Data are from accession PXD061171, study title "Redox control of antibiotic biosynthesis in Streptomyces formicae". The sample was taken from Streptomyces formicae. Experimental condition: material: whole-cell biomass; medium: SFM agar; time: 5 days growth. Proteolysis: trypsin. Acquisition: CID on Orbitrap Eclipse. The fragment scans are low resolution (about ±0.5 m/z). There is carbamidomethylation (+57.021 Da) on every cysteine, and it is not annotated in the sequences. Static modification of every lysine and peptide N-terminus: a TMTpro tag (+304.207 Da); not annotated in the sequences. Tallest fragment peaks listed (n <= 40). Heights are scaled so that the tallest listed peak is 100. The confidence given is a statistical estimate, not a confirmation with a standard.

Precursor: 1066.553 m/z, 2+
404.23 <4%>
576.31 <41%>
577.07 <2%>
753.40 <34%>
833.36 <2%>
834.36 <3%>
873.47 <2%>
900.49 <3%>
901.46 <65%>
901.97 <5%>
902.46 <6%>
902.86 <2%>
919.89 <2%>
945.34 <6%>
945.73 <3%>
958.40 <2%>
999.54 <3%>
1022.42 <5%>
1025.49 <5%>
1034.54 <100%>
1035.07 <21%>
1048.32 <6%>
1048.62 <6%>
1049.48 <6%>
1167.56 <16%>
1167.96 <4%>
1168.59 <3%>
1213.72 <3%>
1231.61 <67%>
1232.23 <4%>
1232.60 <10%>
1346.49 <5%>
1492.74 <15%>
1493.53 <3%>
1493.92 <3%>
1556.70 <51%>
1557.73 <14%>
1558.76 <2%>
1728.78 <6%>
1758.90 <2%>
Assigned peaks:
833.36  y9
1231.61  y13
1346.49  y14
1556.70  y16
1728.78  y18
404.23  b1
576.31  b3
901.46  b6
1758.90  b15
945.34  y10-NH3
873.47  a6
1557.73  y16 isotope
Candidate sequences:
#1 VGDPLDPATEM[Oxidation]GALAGAAR - good, 90%
Modified residues: oxidation on M11; Molecular formula: C84[13C]7H151N23[15N]2O31S; Monoisotopic mass: 2131.0904 Da; Explained intensity: 49%; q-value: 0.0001; Taxon: Streptomyces formicae; Precursor neutral mass: 2131.091 Da; Order taken from the database: G2-D3, P4-L5, P7-E10, M11-A15, G16-R19